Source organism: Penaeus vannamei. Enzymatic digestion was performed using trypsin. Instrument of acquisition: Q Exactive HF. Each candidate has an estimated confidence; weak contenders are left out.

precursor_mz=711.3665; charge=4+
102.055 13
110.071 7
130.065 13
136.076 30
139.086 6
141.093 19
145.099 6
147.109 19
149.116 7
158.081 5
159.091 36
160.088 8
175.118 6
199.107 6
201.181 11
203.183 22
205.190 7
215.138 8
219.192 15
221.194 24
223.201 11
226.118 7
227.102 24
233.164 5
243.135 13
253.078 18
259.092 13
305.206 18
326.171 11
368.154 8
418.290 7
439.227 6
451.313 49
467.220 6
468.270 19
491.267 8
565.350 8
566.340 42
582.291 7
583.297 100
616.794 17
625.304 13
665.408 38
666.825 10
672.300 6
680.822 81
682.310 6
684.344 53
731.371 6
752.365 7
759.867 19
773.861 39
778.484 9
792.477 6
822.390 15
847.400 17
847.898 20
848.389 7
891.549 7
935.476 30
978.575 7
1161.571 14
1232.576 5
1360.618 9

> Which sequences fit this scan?
- [iTRAQ8plex]-ADHLNFDDQWFLEEIVDK[iTRAQ8plex], 0.99

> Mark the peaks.
102.06 [immonium E], 110.07 [immonium H], 159.09 [immonium W], 451.31 [y1], 491.27 [b2], 566.34 [y2], 616.79 [b8++], 665.41 [y3], 672.30 [b9-NH3++], 680.82 [b9++], 773.86 [b10++], 778.48 [y4], 847.40 [b11++], 847.90 [b11++ M+1], 1232.58 [b8], 1360.62 [b9]